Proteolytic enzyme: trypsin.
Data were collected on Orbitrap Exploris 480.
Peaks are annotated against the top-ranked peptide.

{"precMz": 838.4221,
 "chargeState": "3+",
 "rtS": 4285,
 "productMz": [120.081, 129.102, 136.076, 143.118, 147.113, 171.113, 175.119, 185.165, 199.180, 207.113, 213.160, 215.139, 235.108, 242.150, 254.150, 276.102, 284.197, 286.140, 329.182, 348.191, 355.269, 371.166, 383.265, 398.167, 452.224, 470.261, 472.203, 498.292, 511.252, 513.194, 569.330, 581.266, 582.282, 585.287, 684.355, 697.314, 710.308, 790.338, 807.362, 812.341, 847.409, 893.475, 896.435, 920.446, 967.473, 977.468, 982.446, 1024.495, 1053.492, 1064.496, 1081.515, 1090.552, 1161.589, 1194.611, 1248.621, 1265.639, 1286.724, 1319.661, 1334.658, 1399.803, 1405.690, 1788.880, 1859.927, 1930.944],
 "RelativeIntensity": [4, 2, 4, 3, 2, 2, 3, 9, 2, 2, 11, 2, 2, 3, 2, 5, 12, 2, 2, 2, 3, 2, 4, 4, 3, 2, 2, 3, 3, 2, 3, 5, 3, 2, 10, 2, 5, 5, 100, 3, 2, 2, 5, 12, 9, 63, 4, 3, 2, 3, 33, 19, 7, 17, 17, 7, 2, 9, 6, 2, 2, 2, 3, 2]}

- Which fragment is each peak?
  136.076 = immonium Y | 143.118 = int AV-CO | 171.113 = int AV | 175.119 = y1 | 185.165 = a2 | 213.160 = b2 | 242.150 = int ALG | 284.197 = b3 | 286.140 = int AVD | 329.182 = int SALG | 355.269 = a4 | 383.265 = b4 | 398.167 = int PDAN | 452.224 = y3 | 498.292 = b5 | 511.252 = int PDANL | 569.330 = b6 | 581.266 = y4 | 684.355 = b7 | 710.308 = y5 | 790.338 = y6-NH3 | 807.362 = y6 | 896.435 = b9 | 920.446 = y7 | 967.473 = b10 | 977.468 = y8 | 1064.496 = b11-NH3 | 1081.515 = b11 | 1090.552 = y9 | 1161.589 = y10 | 1248.621 = y11 | 1265.639 = b13 | 1319.661 = y12 | 1334.658 = b14-H2O | 1405.690 = b15-H2O

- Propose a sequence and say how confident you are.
  VLAVDADPDANLASALGIPEENYR
Probability correct: 99%

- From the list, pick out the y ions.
  y1, y3, y4, y5, y6, y7, y8, y9, y10, y11 and y12.

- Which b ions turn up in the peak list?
  b2, b3, b4, b5, b6, b7, b9, b10, b11 and b13.

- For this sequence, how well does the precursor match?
  The calculated m/z comes out at 838.4221, for an error of 0.0 ppm.

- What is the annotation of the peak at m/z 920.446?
  It is y7 at m/z 920.446: the last 7 residues (IPEENYR), charge 1+.